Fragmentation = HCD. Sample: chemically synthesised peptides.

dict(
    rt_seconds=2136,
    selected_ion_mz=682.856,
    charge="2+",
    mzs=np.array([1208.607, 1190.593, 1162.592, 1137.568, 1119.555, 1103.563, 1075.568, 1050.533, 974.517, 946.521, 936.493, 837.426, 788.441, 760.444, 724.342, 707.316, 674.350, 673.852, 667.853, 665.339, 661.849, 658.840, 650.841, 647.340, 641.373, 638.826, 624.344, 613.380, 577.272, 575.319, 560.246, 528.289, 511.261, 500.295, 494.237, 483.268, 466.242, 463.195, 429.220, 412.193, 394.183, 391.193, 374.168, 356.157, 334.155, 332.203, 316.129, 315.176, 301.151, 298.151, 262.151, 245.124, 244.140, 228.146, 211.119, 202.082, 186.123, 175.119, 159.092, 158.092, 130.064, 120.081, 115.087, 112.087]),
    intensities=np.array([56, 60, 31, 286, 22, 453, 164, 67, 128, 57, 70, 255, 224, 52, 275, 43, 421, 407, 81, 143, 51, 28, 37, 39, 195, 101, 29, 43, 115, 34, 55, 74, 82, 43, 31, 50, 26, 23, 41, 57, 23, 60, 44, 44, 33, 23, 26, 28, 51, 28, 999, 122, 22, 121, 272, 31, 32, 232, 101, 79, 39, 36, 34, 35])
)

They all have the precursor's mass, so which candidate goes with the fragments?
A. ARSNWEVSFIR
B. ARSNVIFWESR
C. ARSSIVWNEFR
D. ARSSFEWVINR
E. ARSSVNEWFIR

Result: B, ARSNVIFWESR. b and y ions that find a matching peak: 9 for A, 19 for B, 7 for C, 7 for D and 7 for E.

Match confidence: near certain, 99%
Identified fragments:
| m/z | ion |
|---|---|
| 112.087 | immonium R-NH3 |
| 120.081 | immonium F |
| 158.092 | y1-NH3 |
| 159.092 | immonium W |
| 175.119 | y1 |
| 202.082 | internal SN |
| 211.119 | b2-NH3 |
| 228.146 | b2 |
| 244.140 | y2-H2O |
| 245.124 | y2-NH3 |
| 262.151 | y2 |
| 298.151 | b3-NH3 |
| 301.151 | internal SNV |
| 315.176 | b3 |
| 316.129 | internal WE |
| 334.155 | internal FW |
| 374.168 | y3-NH3 |
| 391.193 | y3 |
| 412.193 | b4-NH3 |
| 429.220 | b4 |
| 463.195 | internal FWE |
| 500.295 | a5 |
| 511.261 | b5-NH3 |
| 528.289 | b5 |
| 560.246 | y4-NH3 |
| 577.272 | y4 |
| 613.380 | a6 |
| 624.344 | b6-NH3 |
| 638.826 | y10-NH3^2+ |
| 641.373 | b6 |
| 647.340 | y10^2+ |
| 673.852 | p-H2O^2+ |
| 674.350 | p-H2O^2+ M+1 |
| 707.316 | y5-NH3 |
| 724.342 | y5 |
| 760.444 | a7 |
| 788.441 | b7 |
| 837.426 | y6 |
| 936.493 | y7 |
| 946.521 | a8 |
| 974.517 | b8 |
| 1050.533 | y8 |
| 1075.568 | a9 |
| 1103.563 | b9 |
| 1119.555 | y9-H2O |
| 1137.568 | y9 |
| 1190.593 | b10 |